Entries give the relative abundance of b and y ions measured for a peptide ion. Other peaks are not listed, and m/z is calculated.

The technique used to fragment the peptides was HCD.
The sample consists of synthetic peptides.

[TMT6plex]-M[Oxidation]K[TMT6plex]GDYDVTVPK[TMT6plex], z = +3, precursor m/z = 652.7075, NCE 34
- 237.168 → 7 (y2(2+))
- 376.276 → 9 (y1)
- 453.760 → 15 (b4(2+))
- 473.328 → 100 (y2)
- 535.291 → 1 (b5(2+))
- 572.397 → 11 (y3)
- 592.805 → 27 (b6(2+))
- 642.339 → 9 (b7(2+))
- 673.445 → 12 (y4)
- 692.863 → 13 (b8(2+))
- 742.397 → 4 (b9(2+))
- 772.513 → 11 (y5)
- 790.458 → 4 (y10(2+))
- 887.540 → 2 (y6)
- 1050.603 → 4 (y7)

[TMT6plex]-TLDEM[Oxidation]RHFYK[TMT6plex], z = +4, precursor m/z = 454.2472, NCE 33
- 270.173 → 4 (y2(2+))
- 327.194 → 1 (y5(3+))
- 331.218 → 22 (b1)
- 343.707 → 8 (y3(2+))
- 376.206 → 11 (y6(3+))
- 376.276 → 100 (y1)
- 376.860 → 11 (b7(3+))
- 412.237 → 4 (y4(2+))
- 419.220 → 15 (y7(3+))
- 425.883 → 3 (b8(3+))
- 444.302 → 18 (b2)
- 457.562 → 2 (y8(3+))
- 480.238 → 1 (b9(3+))
- 490.287 → 6 (y5(2+))
- 495.257 → 1 (y9(3+))
- 496.258 → 20 (b6(2+))
- 539.339 → 64 (y2)
- 559.329 → 40 (b3)
- 563.805 → 4 (y6(2+))
- 564.787 → 38 (b7(2+))
- 628.326 → 2 (y7(2+))
- 638.321 → 5 (b8(2+))
- 685.840 → 2 (y8(2+))
- 686.407 → 7 (y3)
- 688.371 → 9 (b4)

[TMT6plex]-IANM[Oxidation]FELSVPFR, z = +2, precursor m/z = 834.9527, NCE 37
- 175.119 → 57 (y1)
- 322.187 → 5 (y2)
- 343.254 → 100 (b1)
- 414.291 → 55 (b2)
- 419.240 → 61 (y3)
- 518.309 → 17 (y4)
- 528.334 → 42 (b3)
- 605.341 → 18 (y5)
- 628.311 → 2 (y10(2+))
- 675.370 → 14 (b4)
- 718.425 → 52 (y6)
- 822.438 → 5 (b5)
- 847.467 → 14 (y7)
- 951.481 → 12 (b6)
- 994.536 → 27 (y8)
- 1064.565 → 6 (b7)
- 1151.597 → 8 (b8)
- 1250.665 → 2 (b9)
- 1255.614 → 3 (y10)
- 1326.651 → 7 (y11)
- 1494.786 → 1 (b11)

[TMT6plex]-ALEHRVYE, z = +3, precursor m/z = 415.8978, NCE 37
- 148.060 → 20 (y1)
- 301.207 → 79 (b1)
- 311.124 → 9 (y2)
- 340.700 → 11 (b4(2+))
- 352.180 → 6 (y5(2+))
- 414.291 → 62 (b2)
- 418.751 → 100 (b5(2+))
- 468.285 → 10 (b6(2+))
- 543.334 → 55 (b3)
- 549.817 → 2 (b7(2+))
- 566.293 → 21 (y4)
- 680.393 → 9 (b4)
- 703.352 → 23 (y5)
- 832.395 → 4 (y6)

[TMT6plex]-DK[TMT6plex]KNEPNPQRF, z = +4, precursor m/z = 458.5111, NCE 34
- 166.086 → 5 (y1)
- 274.153 → 30 (y4(2+))
- 315.536 → 4 (b4(3+))
- 322.187 → 4 (y2)
- 345.197 → 39 (b1)
- 351.731 → 4 (b2(2+))
- 379.701 → 4 (y6(2+))
- 390.901 → 16 (b6(3+))
- 415.779 → 9 (b3(2+))
- 428.915 → 11 (b7(3+))
- 450.246 → 16 (y3)
- 472.800 → 15 (b4(2+))
- 537.321 → 62 (b5(2+))
- 547.299 → 100 (y4)
- 585.848 → 8 (b6(2+))
- 642.869 → 17 (b7(2+))
- 661.342 → 15 (y5)
- 758.394 → 12 (y6)